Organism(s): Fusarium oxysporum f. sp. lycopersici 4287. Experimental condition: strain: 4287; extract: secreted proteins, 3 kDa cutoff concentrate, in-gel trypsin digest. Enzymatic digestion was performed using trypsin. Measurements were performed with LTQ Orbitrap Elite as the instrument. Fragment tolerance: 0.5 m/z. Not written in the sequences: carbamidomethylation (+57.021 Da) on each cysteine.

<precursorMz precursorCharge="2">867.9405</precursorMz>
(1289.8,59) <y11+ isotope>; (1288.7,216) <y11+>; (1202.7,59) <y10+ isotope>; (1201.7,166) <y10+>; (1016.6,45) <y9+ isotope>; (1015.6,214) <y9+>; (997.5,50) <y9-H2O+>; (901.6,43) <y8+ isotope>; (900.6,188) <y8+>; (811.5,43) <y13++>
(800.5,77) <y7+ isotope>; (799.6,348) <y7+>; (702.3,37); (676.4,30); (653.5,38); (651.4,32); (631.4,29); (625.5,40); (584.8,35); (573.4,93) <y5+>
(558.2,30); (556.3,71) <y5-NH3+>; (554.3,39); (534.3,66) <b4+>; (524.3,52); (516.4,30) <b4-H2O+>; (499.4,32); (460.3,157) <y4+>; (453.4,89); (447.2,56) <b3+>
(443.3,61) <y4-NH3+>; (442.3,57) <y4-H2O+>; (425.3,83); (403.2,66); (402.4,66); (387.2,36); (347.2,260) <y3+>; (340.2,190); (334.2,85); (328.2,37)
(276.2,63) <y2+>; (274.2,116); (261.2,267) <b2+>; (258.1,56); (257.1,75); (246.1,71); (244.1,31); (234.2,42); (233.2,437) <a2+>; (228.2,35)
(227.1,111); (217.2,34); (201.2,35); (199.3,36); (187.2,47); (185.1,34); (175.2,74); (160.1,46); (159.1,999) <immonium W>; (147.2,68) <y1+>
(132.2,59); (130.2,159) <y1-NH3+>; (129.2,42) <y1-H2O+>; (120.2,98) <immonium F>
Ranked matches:
  IFWSWDTPELIAEK (99%)
Modifications: none
Monoisotopic mass: 1733.8665 Da
Precursor mass error: -0.0 ppm
Share of listed intensity explained: 70%
Bonds covered: 12 of 13
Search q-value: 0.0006
Species: Fusarium oxysporum
Observed mass: 1733.866 Da